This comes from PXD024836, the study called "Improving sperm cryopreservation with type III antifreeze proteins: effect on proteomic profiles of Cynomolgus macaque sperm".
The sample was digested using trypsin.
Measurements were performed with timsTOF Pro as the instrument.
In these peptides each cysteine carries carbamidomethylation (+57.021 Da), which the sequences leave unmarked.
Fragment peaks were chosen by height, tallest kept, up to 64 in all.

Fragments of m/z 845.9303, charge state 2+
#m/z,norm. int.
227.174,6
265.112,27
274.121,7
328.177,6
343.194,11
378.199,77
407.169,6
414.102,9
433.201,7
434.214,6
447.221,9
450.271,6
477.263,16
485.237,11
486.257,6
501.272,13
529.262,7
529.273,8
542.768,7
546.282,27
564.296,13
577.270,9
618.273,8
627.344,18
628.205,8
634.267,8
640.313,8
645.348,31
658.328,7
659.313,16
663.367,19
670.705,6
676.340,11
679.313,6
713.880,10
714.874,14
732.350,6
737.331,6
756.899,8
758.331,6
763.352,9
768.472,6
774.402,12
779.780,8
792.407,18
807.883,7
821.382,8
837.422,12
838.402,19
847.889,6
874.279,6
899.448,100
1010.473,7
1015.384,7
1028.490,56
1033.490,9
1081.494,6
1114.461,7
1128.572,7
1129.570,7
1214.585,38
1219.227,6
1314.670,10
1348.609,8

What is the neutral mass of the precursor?
Applying (m/z − 1.00728) × 2 yields 1689.846 Da.

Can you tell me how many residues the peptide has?
The peptide is 15 residues long.

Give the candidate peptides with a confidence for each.
TYLVSVEPALDEQAR [99%]

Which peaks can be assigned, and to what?
y5 at 618.27 | y8 +PAL at 899.45 | y9 +E at 1028.49 | y11 +SV at 1214.59 | y13 2+ +LV at 713.88 | b2 +TY at 265.11 | b3 +L at 378.20 | b4 +V at 477.26 | b5 +S at 564.30 | b6 +V at 663.37 | b7 +E at 792.41 | y4-H2O at 485.24 | y9-H2O at 1010.47 | b5-H2O at 546.28 | b6-H2O at 645.35 | b7-H2O at 774.40 | precursor-NH3 2+ at 837.42

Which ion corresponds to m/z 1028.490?
Ion y9 is the peak at m/z 1028.490: the last 9 residues (EPALDEQAR), charge 1+.

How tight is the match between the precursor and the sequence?
The theoretical value, m/z 845.9360, yields a relative error of -6.7 ppm.